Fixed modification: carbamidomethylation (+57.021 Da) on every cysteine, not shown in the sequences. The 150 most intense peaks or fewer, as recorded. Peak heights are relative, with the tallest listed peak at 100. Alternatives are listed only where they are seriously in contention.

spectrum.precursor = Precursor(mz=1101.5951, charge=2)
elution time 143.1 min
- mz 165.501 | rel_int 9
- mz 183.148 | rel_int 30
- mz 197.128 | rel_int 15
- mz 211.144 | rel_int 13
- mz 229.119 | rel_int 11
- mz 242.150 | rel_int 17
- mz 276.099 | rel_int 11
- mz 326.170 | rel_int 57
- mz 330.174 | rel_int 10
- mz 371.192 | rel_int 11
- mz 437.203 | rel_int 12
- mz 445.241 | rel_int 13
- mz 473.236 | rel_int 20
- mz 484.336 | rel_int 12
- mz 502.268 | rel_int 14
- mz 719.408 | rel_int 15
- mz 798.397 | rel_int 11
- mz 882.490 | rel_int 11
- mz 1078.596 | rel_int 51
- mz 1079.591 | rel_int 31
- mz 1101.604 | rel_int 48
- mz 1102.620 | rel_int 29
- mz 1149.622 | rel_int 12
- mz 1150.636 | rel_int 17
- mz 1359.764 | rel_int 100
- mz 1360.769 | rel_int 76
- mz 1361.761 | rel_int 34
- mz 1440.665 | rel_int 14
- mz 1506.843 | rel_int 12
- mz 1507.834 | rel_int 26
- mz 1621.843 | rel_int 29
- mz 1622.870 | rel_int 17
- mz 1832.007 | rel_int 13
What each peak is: 183.148 is internal PI-28 | 197.128 is internal PV | 211.144 is internal PI | 229.119 is internal VE | 242.150 is b3 | 326.170 is internal VEP | 371.192 is b4 | 473.236 is internal PIDF | 502.268 is internal PVYAA | 719.408 is y7 | 882.490 is y8 | 1078.596 is y10 | 1079.591 is y10 13C | 1149.622 is y11 | 1359.764 is y13 | 1360.769 is y13 13C | 1361.761 is y13 13C2 | 1506.843 is y14 | 1621.843 is y15 | 1832.007 is y17
Possible identities: {"AAVEPIDFPIAPVYAASMVLK": 0.90}
Precursor error: -2.3 ppm
Share of listed intensity explained: 71%
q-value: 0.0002
From protein: Acetyl-CoA acetyltransferase, mitochondrial (ACAT1, P24752)
Protein's organism: Homo sapiens
Neutral mass: 2201.176 Da
Residues whose order the peaks leave open: A1-V3, P5-I6, P9-I10, P12-V13, A15-K21

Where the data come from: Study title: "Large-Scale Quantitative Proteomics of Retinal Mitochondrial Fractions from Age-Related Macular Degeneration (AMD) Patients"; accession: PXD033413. organism=Homo sapiens. RPE pellets freeze/thawed, differential centrifugation to organelle-enriched fraction; surfactant cocktail extraction, precipitation, on-pellet tryptic digestion; nano-LC (65 cm C18, 180 min) Orbitrap Fusion Lumos DDA, HCD, 240k MS1 (IonStar label-free). Sample details: material: retinal pigment epithelium, organelle-enriched fraction; clinical group: early AMD (Minnesota Grading System stage 2). Digested with trypsin. Acquisition was done on Orbitrap Fusion Lumos.